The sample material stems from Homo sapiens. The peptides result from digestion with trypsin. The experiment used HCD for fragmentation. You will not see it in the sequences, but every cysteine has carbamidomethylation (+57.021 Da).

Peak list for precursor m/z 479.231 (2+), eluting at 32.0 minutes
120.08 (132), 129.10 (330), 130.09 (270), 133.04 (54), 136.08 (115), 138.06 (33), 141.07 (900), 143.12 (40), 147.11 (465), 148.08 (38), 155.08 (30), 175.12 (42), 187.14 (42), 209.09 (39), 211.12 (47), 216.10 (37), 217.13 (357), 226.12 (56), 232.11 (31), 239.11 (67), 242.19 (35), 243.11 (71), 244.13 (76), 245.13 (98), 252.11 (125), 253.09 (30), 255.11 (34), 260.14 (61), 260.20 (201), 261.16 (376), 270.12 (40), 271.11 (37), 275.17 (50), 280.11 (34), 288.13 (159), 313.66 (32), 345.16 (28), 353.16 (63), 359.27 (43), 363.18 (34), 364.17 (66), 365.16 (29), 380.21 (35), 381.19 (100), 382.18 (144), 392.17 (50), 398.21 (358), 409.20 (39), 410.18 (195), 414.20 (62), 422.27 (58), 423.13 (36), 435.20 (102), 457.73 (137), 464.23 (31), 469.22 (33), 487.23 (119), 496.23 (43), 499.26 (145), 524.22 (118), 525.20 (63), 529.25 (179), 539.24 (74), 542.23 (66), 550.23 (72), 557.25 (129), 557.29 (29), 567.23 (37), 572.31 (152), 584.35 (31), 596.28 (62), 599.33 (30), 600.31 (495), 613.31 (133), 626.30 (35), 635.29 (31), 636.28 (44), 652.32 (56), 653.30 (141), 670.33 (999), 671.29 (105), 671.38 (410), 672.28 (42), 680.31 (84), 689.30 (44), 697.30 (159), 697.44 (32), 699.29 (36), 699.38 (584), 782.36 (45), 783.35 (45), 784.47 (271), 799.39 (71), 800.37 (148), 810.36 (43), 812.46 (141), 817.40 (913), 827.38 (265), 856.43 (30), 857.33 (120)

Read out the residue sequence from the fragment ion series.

The precursor ion at m/z 479.231 carries charge 2+, so its neutral mass is 956.447 Da.

With water plus a proton (19.018) as the starting point, the y ladder from the C-terminus reads:
y1 147.11: +128.09 = K
y2 261.16: +114.05 = N
y3 398.21: +137.05 = H
y4 499.26: +101.05 = T
y5 613.31: +114.05 = N
y6 670.33: +57.02 = G
y7 817.40: +147.07 = F
Delta mass, final y ion to intact peptide (MH+): 140.05 = P with the terminal +43.01

We read the b series from the N-terminus, starting from a proton (1.007):
b1 141.07: +140.06 = P with the terminal +43.01
b2 288.13: +147.06 = F
b3 345.16: +57.03 = G

Match = [+43.0058]-PFGNTHNK, mass (calc.) = 956.446 Da.

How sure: almost certain, 99%
Fragment assignments: {"y_6": 670.33, "y_7": 817.40, "b_1": 141.07, "y_1": 147.11, "y_2": 261.16, "y_3": 398.21, "y_1-H2O": 129.10, "y_1-NH3": 130.09, "int(GNTH)": 410.18, "b_2": 288.13, "y_7-NH3": 800.37, "y_4": 499.26, "y_6-NH3": 653.30, "y_5": 613.31, "imm. F": 120.08, "int(HN)": 252.11, "y_3-NH3": 381.19, "y_2-NH3": 244.13, "y_7-H2O": 799.39, "int(TH)": 239.11, "b_5-H2O": 542.23, "int(NTH)": 353.16, "y_5-NH3": 596.28, "a_2": 260.14, "y_6-H2O": 652.32, "int(TH-CO)": 211.12, "y_7++": 409.20, "int(NT)": 216.10, "y_3-H2O": 380.21, "b_3": 345.16}